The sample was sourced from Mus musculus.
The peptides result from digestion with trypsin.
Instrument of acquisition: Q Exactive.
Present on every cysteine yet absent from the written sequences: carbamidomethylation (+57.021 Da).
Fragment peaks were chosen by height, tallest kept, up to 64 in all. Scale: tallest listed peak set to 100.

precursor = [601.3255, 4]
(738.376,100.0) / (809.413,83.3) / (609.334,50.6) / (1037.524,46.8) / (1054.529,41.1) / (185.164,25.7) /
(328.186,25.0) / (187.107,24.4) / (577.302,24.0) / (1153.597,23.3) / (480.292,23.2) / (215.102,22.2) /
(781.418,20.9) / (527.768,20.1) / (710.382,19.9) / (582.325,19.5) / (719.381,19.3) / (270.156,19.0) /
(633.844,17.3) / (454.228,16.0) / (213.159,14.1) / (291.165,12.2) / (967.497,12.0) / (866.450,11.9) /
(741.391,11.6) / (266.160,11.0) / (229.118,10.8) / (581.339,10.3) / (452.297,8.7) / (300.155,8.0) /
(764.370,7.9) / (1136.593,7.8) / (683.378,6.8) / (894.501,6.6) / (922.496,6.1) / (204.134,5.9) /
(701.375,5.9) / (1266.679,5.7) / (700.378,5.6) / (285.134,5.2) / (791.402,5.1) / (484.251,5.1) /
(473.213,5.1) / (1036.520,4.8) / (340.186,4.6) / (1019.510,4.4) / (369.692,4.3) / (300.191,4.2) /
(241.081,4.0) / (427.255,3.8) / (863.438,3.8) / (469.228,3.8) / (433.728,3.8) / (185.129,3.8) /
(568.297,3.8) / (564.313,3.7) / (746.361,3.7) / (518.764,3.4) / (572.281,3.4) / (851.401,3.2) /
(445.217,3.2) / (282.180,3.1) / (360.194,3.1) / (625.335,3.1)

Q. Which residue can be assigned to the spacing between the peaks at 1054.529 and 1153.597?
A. The interval measures 99.068 and matches valine (V), residue mass 99.068.

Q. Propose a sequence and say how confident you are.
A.
1. [Acetyl]-ARPLEEALDVIVSTFHKYSGK | 0.99

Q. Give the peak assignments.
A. 204.134 -> y2 +GK, 291.165 -> y3 +S, 454.228 -> y4 +Y, 582.325 -> y5 +K, 719.381 -> y6 +H, 360.194 -> y6++, 866.450 -> y7 +F, 433.728 -> y7++, 967.497 -> y8 +T, 484.251 -> y8++, 1054.529 -> y9 +S, 527.768 -> y9++, 1153.597 -> y10 +V, 577.302 -> y10++, 1266.679 -> y11 +I, 633.844 -> y11++, 683.378 -> y12++ +V, 270.156 -> b2 +[Acetyl]-AR, 480.292 -> b4 +PL, 609.334 -> b5 +E, 738.376 -> b6 +E, 369.692 -> b6++, 809.413 -> b7 +A, 922.496 -> b8 +L, 1037.524 -> b9 +D, 1136.593 -> b10 +V, 625.335 -> b11++ +I, 187.107 -> y2-NH3, 564.313 -> y5-H2O, 701.375 -> y6-H2O, 1036.520 -> y9-H2O, 518.764 -> y9-H2O++, 568.297 -> y10-H2O++, 791.402 -> b7-H2O, 1019.510 -> b9-H2O, 452.297 -> a4, 581.339 -> a5, 710.382 -> a6, 781.418 -> a7, 894.501 -> a8, 185.129 -> AL internal, 185.164 -> VI-CO internal, 213.159 -> VI internal, 215.102 -> DV internal, 229.118 -> LD internal, 266.160 -> HK internal, 282.180 -> IVS-H2O internal, 285.134 -> FH internal, 300.155 -> ALD internal, 300.191 -> IVS internal, 328.186 -> LDV internal, 340.186 -> PLE internal, 427.255 -> DVIV internal, 469.228 -> PLEE internal, 473.213 -> STFH internal

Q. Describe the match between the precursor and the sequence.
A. Referenced to the computed m/z of 601.3233, the error is +3.6 ppm.

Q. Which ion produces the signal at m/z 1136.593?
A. Peak at m/z 1136.593, assigned b10: the first 10 residues (ARPLEEALDV), charge 1+.

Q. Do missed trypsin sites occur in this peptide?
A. Total missed: 1 (after K17).